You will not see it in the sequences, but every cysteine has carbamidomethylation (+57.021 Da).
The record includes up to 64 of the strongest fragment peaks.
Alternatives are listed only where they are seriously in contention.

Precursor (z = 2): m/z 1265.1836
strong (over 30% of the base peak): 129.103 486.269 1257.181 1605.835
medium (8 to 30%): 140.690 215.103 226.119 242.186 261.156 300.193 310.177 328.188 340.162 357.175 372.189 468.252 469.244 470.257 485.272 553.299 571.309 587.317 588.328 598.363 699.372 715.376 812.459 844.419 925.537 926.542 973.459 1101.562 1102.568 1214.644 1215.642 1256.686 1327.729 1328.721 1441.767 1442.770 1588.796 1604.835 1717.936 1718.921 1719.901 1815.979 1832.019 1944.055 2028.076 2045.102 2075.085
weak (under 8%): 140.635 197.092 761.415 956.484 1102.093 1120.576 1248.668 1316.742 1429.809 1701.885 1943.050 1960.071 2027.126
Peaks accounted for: 261.156 y2+ +NK; 486.269 y4+ +PQ; 587.317 y5+ +T; 715.376 y6+ +Q; 844.419 y7+ +E; 973.459 y8+ +E; 1101.562 y9+ +K; 1214.644 y10+ +L; 1327.729 y11+ +L; 1441.767 y12+ +N; 1604.835 y13+ +Y; 215.103 b2+ +(ac)-AT; 328.188 b3+ +L; 571.309 b5+ +KD; 699.372 b6+ +Q; 812.459 b7+ +L; 925.537 b8+ +I; 1943.050 b16+; 129.103 y1-H2O+; 372.189 y3-NH3+; 469.244 y4-NH3+; 197.092 b2-H2O+; 310.177 b3-H2O+; 553.299 b5-H2O+; 300.193 a3+; 226.119 int(PQ); 242.186 int(LK); 340.162 int(PQN); 485.272 int(LKDQ); 926.542 b8+ M+1; 1102.568 y9+ M+1; 1215.642 y10+ M+1; 1328.721 y11+ M+1; 1442.770 y12+ M+1; 1944.055 b16+ M+1
Shortlist:
1. (ac)-ATLKDQLIYNLLKEEQTPQNK, very high
Modifications: acetylation on the N-terminus
Formula: C112H185N29O37
Mass error: +1.6 ppm
Explained intensity: 63%
Protein: L-lactate dehydrogenase A chain (LDHA, P00338)
Protein positions: 2-22
Neutral mass: 2528.353 Da

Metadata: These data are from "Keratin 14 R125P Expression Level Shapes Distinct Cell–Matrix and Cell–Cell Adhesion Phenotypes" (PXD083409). Organism of origin: Homo sapiens. Sample details: material: integrin adhesion complexes from keratinocytes; time: 72 h culture; extract: DTBP-crosslinked integrin adhesion complex isolation, in-gel trypsin digestion. For digestion, trypsin was used. Analysis was carried out on Q Exactive HF.